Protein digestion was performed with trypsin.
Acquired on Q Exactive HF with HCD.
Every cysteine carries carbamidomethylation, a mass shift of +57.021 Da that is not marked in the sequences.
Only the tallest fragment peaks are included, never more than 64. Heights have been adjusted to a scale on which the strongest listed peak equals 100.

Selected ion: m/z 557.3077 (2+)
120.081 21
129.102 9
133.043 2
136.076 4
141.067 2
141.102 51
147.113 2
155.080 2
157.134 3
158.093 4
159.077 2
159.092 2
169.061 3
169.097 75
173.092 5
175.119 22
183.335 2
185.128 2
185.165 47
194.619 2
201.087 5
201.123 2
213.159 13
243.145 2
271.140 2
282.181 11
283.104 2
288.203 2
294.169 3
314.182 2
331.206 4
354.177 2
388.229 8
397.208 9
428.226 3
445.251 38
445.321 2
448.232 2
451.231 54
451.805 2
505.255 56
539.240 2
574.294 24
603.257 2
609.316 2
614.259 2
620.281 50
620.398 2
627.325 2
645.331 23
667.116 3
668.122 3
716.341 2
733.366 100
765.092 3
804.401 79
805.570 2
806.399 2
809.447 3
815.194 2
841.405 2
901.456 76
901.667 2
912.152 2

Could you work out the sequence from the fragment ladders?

The neutral mass calculated from the precursor m/z 557.3077 and charge 2+ is 1112.601 Da.

y ions, from the C-terminus, starting at water plus a proton (19.018):
y1 175.119: +156.101 = R
y2 288.203: +113.084 = L/I
y3 448.232: +160.029 = C(+57.02)
y4 505.255: +57.023 = G
y5 620.281: +115.026 = D
y6 733.366: +113.085 = L/I
y7 804.401: +71.035 = A
y8 901.456: +97.055 = P
Delta mass, final y ion to intact peptide (MH+): 212.15 = possibly L/I + V

Result: (212.15 Da)PALDGCLR, incomplete where a mass is shown. Leu and Ile weigh the same, so both are written L.

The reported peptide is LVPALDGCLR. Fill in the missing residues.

Gap 212.15 -> LV (212.152)
The whole peptide comes to 1112.601 Da, against 1112.601 measured.

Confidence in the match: confident, 99%
Annotation: y6 733.366, y7 804.401, y8 901.456, int PA 169.097, y4 505.255, y8(2+) 451.231, int PA-CO 141.102, y5 620.281, a2 185.165, y1 175.119, b2 213.159, int PAL 282.181, int PALD 397.208, y1-NH3 158.093, int AL-CO 157.134, y2 288.203, y3 448.232, int PALDGC 614.259, y5-NH3 603.257, immonium C(cam) 133.043, y6-NH3 716.341, int AL 185.128